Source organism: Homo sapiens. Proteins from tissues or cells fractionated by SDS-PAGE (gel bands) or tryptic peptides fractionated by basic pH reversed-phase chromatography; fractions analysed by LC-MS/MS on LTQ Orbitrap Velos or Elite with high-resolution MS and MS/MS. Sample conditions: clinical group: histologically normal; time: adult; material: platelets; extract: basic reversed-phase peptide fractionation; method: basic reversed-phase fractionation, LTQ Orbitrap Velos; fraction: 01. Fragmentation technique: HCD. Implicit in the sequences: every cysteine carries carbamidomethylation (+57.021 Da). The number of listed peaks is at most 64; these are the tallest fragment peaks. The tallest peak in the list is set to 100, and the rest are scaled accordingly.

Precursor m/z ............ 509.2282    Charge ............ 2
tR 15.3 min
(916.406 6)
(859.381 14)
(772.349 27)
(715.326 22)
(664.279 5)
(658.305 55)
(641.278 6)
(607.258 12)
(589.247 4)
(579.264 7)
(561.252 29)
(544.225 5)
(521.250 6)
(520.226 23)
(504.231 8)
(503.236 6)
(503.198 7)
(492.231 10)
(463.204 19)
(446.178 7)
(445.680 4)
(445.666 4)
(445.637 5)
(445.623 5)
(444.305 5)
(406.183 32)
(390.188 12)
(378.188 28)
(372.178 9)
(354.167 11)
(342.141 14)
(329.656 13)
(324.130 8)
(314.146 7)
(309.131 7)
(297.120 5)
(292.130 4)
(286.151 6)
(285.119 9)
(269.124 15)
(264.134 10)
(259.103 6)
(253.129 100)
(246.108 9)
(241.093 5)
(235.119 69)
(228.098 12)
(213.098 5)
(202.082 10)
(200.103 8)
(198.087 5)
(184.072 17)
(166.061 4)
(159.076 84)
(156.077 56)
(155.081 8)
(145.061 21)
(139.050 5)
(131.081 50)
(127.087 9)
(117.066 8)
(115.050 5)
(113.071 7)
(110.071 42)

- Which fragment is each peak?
  y1: 156.077
y2: 253.129
y3: 390.188
y4: 504.231
y5: 561.252
y6: 658.305
y6^2: 329.656
y7: 715.326
y8: 772.349
y9: 859.381
y10: 916.406
b2: 159.076
b3: 246.108
y2-H2O: 235.119
y3-H2O: 372.178
y5-NH3: 544.225
y6-NH3: 641.278
b3-H2O: 228.098
b4-H2O: 285.119
b5-H2O: 342.141
a2: 131.081
internal GG: 115.050
internal GS-CO: 117.066
internal GP-CO: 127.087
internal GS: 145.061
internal GP: 155.081
internal GSG-H2O: 184.072
internal GSG: 202.082
internal GSGG: 259.103
internal PGN: 269.124
internal GNH: 309.131
internal PGNH: 406.183
internal PGNHP: 503.236
imm. H: 110.071

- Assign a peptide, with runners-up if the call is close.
  TGSGGPGNHPH - almost certain

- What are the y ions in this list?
  y1, y2, y3, y4, y5, y6, y7, y8, y9 and y10.

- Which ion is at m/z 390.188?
  At m/z 390.188 the ion is y3, which denotes the last 3 residues (HPH), charge 1+.